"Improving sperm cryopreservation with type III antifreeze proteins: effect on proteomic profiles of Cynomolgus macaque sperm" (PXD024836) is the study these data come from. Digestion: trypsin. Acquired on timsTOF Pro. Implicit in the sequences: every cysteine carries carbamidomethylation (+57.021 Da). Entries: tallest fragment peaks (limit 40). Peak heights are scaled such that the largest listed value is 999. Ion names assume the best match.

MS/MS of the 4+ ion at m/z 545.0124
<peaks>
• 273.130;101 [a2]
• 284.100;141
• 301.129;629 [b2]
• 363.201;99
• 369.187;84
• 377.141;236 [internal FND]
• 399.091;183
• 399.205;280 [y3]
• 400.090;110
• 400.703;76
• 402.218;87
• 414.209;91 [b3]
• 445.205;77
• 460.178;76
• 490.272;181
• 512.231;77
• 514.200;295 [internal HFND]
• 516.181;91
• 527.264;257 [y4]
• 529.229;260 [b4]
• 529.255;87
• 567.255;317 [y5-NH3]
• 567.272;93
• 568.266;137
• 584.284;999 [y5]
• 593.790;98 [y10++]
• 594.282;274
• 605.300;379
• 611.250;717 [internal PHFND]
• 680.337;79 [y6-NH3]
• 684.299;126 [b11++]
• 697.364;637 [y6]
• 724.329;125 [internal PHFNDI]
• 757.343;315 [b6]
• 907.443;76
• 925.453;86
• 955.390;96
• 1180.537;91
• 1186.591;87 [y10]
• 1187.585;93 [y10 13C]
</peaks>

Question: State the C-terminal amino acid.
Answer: R, that is, arginine.

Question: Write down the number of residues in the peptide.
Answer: Residues: 18.

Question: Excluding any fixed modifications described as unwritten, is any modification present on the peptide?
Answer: None to report.

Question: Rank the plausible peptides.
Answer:
  YHIDLDPHFNDILGQHSR (99%)

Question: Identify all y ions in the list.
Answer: y3, y4, y5, y6 and y10.